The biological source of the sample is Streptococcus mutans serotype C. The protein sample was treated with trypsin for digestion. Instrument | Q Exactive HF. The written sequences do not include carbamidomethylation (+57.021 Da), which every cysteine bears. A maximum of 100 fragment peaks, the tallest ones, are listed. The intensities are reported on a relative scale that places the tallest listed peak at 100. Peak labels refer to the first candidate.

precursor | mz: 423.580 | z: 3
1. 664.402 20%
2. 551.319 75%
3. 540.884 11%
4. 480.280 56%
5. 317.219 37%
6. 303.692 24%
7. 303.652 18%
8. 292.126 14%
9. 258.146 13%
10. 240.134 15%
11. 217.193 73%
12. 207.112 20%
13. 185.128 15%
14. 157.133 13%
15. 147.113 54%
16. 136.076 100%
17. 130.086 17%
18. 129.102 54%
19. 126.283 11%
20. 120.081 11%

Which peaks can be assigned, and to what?
y1	147.11
y3	317.22
y4	480.28
y5	551.32
y6	664.40
b3	258.15
y1-H2O	129.10
y1-NH3	130.09
b3-H2O	240.13
int. AL-CO	157.13
int. AL	185.13
Imm-Y	136.08

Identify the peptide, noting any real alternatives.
{"VSALYALAYGIK": "almost certain"}

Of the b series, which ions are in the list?
b3.